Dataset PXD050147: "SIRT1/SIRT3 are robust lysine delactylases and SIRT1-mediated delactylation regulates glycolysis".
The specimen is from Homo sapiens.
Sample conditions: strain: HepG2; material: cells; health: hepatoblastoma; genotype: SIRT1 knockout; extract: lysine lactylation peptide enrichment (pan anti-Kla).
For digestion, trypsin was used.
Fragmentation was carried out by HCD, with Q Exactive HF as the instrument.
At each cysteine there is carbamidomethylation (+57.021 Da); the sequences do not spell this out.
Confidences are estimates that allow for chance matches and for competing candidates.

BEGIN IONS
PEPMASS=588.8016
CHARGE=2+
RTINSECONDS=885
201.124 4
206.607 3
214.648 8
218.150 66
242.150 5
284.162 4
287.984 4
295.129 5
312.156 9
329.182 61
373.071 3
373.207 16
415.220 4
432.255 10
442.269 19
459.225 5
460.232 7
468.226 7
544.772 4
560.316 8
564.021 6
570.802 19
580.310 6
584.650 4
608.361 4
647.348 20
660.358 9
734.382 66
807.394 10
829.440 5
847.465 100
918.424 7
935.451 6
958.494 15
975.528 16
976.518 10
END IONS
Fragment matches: 373.207 = y3, 460.232 = y4, 660.358 = y5, 807.394 = y6, 935.451 = y7, 468.226 = y7^2, 242.150 = b3, 918.424 = y7-17, 459.225 = y7-18^2, 544.772 = y9-17^2
Best match: AGLQM[Oxidation]K[Lactyl]SPEK
Confidence: 0.40
Measured neutral mass: 1175.589 Da